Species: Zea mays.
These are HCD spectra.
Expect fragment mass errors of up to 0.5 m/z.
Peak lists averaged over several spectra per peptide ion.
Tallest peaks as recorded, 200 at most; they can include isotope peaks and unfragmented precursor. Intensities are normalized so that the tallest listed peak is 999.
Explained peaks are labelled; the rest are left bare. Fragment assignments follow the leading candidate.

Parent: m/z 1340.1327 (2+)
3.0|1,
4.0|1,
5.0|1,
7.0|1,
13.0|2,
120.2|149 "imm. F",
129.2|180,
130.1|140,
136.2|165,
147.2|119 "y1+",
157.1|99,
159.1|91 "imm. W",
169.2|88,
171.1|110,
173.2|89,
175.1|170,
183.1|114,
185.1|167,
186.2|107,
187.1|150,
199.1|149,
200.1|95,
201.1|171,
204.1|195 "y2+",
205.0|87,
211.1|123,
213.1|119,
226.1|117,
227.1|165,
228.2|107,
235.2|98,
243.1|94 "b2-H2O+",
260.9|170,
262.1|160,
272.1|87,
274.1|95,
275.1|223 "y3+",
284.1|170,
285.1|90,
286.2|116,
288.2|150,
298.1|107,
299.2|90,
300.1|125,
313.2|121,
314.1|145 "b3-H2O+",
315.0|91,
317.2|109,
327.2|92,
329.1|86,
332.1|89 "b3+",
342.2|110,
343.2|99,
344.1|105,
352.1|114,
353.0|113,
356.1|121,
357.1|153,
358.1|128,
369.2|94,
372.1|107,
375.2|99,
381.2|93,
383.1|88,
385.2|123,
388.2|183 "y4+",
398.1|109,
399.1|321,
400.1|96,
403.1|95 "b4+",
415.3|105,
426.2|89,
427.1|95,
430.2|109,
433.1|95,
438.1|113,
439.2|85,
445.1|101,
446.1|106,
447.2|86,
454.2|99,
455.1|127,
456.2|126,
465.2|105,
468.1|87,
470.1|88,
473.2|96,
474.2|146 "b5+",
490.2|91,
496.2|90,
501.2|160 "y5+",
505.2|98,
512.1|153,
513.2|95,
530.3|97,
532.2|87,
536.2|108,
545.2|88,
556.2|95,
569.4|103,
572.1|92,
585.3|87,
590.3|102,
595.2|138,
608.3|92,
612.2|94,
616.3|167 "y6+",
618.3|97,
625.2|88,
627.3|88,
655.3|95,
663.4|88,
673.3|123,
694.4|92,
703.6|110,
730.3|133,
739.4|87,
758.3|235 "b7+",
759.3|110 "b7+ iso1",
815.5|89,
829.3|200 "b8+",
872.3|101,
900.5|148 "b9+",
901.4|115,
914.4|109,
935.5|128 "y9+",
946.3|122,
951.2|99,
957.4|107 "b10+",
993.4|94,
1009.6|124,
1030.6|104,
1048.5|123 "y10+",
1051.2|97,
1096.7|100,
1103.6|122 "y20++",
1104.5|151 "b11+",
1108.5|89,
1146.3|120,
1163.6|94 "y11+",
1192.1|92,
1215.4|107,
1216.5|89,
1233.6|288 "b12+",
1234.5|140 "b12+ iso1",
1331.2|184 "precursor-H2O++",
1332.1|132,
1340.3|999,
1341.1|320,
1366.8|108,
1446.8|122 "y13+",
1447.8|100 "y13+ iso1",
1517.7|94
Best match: EMAAAFHAAGFEPWDITMSDLLAGK - 0.99
Formula: C121H179N29O36S2
Monoisotopic mass: 2678.2509 Da
Intensity explained: 22%
Stretches of unproven order: E1-A3, F6-H7, P13-W14, T17-S19